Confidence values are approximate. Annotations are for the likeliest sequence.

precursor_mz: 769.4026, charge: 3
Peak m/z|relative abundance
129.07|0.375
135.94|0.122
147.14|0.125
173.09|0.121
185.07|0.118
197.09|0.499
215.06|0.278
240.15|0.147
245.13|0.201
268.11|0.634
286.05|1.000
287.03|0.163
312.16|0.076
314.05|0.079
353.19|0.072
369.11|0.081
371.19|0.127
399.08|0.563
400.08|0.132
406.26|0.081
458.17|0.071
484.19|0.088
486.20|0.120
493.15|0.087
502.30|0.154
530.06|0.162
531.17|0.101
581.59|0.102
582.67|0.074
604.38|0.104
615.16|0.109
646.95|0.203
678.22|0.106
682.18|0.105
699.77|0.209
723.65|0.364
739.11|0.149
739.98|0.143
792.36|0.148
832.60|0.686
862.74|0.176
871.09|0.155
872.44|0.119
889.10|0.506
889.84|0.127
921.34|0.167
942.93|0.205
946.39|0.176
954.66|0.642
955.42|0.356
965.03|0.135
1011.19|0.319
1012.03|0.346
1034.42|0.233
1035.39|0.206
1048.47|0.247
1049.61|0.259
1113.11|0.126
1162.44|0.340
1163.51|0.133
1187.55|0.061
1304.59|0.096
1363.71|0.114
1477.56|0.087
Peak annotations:
147.14 → y1 +K
406.26 → y4 +TSA
493.15 → y5 +S
678.22 → y7 +GQ
792.36 → y8 +N
921.34 → y9 +E
1034.42 → y10 +L
1162.44 → y11 +K
581.59 → y11(2+)
682.18 → y13(2+) +SI
1477.56 → y14 +D
739.11 → y14(2+)
832.60 → y16(2+) +SV
889.10 → y17(2+) +L
954.66 → y18(2+) +M
1011.19 → y19(2+) +I
215.06 → b2 +[Acetyl]-AT
286.05 → b3 +A
399.08 → b4 +I
530.06 → b5 +M
129.07 → y1-18
197.09 → b2-18
268.11 → b3-18
371.19 → a4
400.08 → b4+i
1163.51 → y11+i
Best candidate: [Acetyl]-ATAIMLSVDSIKLENGQSTSAK
Confidence in the match: 99%
PTMs: acetylation on the N-terminus | Monoisotopic mass: 2305.1835 Da | Mass error: +1.1 ppm | Matched intensity: 57% | Bond coverage: 15 of 21 | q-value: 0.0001 | Protein: Poly(U)-binding-splicing factor PUF60 isoform X1 (puf60.L, A0A8J0VKP7) | Location: 2-23 | Measured neutral mass: 2305.186 Da

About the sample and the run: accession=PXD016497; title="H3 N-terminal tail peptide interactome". The sample is from Xenopus laevis. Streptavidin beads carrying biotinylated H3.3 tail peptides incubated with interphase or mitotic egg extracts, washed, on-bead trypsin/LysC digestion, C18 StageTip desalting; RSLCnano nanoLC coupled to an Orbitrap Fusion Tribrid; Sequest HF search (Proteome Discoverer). Recorded for this sample: material: egg extract; extract: biotinylated H3.3 N-terminal tail peptide pull-down, streptavidin beads. Proteolysis was carried out with trypsin. The experiment used HCD for fragmentation. MS2 resolution: low (0.5 m/z tolerance).